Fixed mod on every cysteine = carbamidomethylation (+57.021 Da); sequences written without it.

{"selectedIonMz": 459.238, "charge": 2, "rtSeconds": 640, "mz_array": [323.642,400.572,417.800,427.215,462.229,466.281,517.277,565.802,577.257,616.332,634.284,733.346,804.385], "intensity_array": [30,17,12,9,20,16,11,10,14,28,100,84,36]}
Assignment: LAVGDNNSK [99%]
Modified residues: none
Chemical formula: C37H64N12O15
Theoretical neutral mass: 916.4614 Da
Explained intensity: 65%
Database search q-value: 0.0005
Protein match: Ras GTPase-activating-like protein IQGAP1 (IQGAP1, P46940)
Residues: 676-684
Precursor neutral mass: 916.461 Da
Assigned peaks: y4 = 462.229, y5 = 577.257, y6 = 634.284, y7 = 733.346, y8 = 804.385

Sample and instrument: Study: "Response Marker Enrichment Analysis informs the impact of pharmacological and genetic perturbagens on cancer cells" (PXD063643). The sample was obtained from Homo sapiens. The sample: strain: P31/FUJ; material: acute myeloid leukaemia cell line cells; health: acute myeloid leukaemia; treatment: cytarabine; dose: 2 µM; time: 2 h; extract: phosphopeptide enrichment (TiO2). The peptides result from digestion with trypsin. Mass spectrometer used: Q Exactive.